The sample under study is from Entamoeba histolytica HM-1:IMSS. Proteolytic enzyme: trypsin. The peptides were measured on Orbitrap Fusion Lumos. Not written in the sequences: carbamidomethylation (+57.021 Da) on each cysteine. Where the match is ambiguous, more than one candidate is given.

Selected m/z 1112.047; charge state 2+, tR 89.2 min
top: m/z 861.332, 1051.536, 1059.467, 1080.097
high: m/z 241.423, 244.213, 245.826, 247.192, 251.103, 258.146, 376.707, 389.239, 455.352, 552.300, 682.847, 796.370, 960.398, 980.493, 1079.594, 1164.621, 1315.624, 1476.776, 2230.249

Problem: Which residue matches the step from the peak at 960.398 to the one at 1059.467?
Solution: The distance between the peaks is 99.069, which fits the residue mass of valine (V), 99.068.

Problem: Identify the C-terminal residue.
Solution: Lysine (K).

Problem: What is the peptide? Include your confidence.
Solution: DYETTHNVVLAAIEDYLEK
Probability correct: 0.99

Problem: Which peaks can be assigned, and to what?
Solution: 251.103 a2, 258.146 y2-H2O, 389.239 y3, 552.300 y4, 796.370 y6, 861.332 b7, 960.398 b8, 980.493 y8, 1051.536 y9, 1059.467 b9, 1164.621 y10, 1476.776 y13

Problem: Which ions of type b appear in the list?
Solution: b7, b8 and b9.

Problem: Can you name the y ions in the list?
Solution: y3, y4, y6, y8, y9, y10 and y13.

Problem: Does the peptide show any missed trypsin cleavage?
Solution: No missed sites.